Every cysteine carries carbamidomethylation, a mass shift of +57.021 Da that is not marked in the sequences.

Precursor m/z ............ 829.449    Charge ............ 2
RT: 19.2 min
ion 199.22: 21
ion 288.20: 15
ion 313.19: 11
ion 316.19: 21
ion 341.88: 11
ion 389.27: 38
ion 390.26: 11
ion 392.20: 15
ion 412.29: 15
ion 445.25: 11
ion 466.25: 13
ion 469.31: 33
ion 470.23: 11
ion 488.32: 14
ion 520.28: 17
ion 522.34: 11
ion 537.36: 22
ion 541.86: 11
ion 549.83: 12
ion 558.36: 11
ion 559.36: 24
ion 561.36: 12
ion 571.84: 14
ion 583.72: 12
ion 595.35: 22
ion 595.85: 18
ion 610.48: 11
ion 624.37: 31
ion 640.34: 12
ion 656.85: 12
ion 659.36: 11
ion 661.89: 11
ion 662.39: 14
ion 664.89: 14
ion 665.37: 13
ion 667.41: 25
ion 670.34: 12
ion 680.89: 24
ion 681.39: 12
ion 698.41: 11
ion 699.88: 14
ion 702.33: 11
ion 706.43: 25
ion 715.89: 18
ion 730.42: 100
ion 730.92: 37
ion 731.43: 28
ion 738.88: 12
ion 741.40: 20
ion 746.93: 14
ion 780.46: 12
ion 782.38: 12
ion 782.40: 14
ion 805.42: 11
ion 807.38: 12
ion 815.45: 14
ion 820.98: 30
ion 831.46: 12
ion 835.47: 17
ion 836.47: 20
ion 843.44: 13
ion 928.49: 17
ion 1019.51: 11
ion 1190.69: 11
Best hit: VVVGGGPTGVEFAAELR [99%]
Chemical formula: C74H120N20O23
Explained intensity: 32%
Bond coverage: 10 of 16
Neutral mass: 1656.883 Da
Termini: one end was not made by the enzyme
Residues whose order the peaks leave open: P7-T8, G9-V10, A14-E15, L16-R17
Interpreted peaks:
ion 199.22: 21 b2
ion 288.20: 15 y2
ion 313.19: 11 none
ion 316.19: 21 none
ion 341.88: 11 none
ion 389.27: 38 none
ion 390.26: 11 none
ion 392.20: 15 none
ion 412.29: 15 b5
ion 445.25: 11 none
ion 466.25: 13 none
ion 469.31: 33 b6
ion 470.23: 11 b6+i
ion 488.32: 14 y4
ion 520.28: 17 none
ion 522.34: 11 none
ion 537.36: 22 none
ion 541.86: 11 none
ion 549.83: 12 none
ion 558.36: 11 none
ion 559.36: 24 y5
ion 561.36: 12 none
ion 571.84: 14 none
ion 583.72: 12 none
ion 595.35: 22 y11^2
ion 595.85: 18 none
ion 610.48: 11 none
ion 624.37: 31 none
ion 640.34: 12 none
ion 656.85: 12 none
ion 659.36: 11 none
ion 661.89: 11 none
ion 662.39: 14 none
ion 664.89: 14 none
ion 665.37: 13 none
ion 667.41: 25 b8
ion 670.34: 12 none
ion 680.89: 24 y14^2
ion 681.39: 12 none
ion 698.41: 11 none
ion 699.88: 14 none
ion 702.33: 11 none
ion 706.43: 25 y6
ion 715.89: 18 none
ion 730.42: 100 y15^2
ion 730.92: 37 none
ion 731.43: 28 none
ion 738.88: 12 none
ion 741.40: 20 none
ion 746.93: 14 none
ion 780.46: 12 none
ion 782.38: 12 none
ion 782.40: 14 none
ion 805.42: 11 b10-H2O
ion 807.38: 12 none
ion 815.45: 14 none
ion 820.98: 30 none
ion 831.46: 12 none
ion 835.47: 17 y7
ion 836.47: 20 none
ion 843.44: 13 none
ion 928.49: 17 none
ion 1019.51: 11 none
ion 1190.69: 11 none

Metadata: The material is from Saccharomyces cerevisiae. The sample: strain: BY4741; material: isolated vacuoles; genotype: wild type; time: stationary phase. Digest: trypsin. MS2 resolution: low (0.5 m/z tolerance).